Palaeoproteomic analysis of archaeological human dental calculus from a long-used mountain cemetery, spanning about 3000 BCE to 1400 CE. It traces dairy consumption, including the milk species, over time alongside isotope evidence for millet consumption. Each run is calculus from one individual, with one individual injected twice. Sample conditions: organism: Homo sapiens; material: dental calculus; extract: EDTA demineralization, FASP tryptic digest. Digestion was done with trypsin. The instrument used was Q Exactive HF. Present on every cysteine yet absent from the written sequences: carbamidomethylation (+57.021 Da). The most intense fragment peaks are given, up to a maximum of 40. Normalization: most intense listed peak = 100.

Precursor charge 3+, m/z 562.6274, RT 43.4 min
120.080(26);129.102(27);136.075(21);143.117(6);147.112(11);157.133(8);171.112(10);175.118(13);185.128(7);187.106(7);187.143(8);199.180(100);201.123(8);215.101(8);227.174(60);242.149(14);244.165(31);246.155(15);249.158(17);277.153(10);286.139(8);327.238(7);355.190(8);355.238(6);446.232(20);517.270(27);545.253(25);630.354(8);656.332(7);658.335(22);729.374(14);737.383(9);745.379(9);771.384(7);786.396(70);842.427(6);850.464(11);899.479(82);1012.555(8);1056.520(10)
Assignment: VDALKEDVADLAAEAR [99%]
Modified residues: none | Share of listed intensity explained: 17% | Cleavages seen: 9 of 15 | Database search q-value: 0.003 | Residues whose order the peaks leave open: V1-D2, L4-D7, V8-A9, A13-E14
Peak annotations:
175.118	y1+
246.155	y2+
446.232	y4+
517.270	y5+
630.354	y6+
745.379	y7+
215.101	b2+
286.139	b3+
771.384	b7+
1056.520	b10+
187.106	a2+